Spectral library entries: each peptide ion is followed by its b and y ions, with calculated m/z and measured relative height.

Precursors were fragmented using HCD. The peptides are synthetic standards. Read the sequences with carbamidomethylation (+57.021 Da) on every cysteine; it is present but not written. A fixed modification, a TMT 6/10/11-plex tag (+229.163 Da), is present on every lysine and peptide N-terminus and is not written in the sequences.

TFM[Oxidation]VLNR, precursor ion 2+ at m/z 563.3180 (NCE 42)
BEGIN PEAKS
    [175.119,100] y1
    [289.162,8] y2
    [331.218,43] b1
    [402.246,11] y3
    [478.286,47] b2
    [501.314,10] y4
    [625.322,25] b3
    [724.390,11] b4
    [795.418,4] y6
END PEAKS

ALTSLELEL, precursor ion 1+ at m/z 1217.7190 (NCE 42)
BEGIN PEAKS
    [301.207,100] b1
    [414.291,54] b2
    [515.339,43] b3
    [602.371,44] b4
    [715.455,11] b5
    [844.498,11] b6
END PEAKS

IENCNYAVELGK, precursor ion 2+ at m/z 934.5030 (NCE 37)
BEGIN PEAKS
    [343.254,83] b1
    [376.276,60] y1
    [433.297,100] y2
    [472.297,77] b2
    [546.381,91] y3
    [586.340,41] b3
    [675.424,82] y4
    [746.370,32] b4
    [774.492,53] y5
    [845.529,54] y6
    [860.413,79] b5
    [1008.593,25] y7
    [1023.477,71] b6
    [1094.514,91] b7
    [1122.636,16] y8
    [1193.582,49] b8
    [1282.666,11] y9
    [1322.625,47] b9
    [1396.709,12] y10
    [1435.709,13] b10
    [1492.730,5] b11
    [1525.752,15] y11
END PEAKS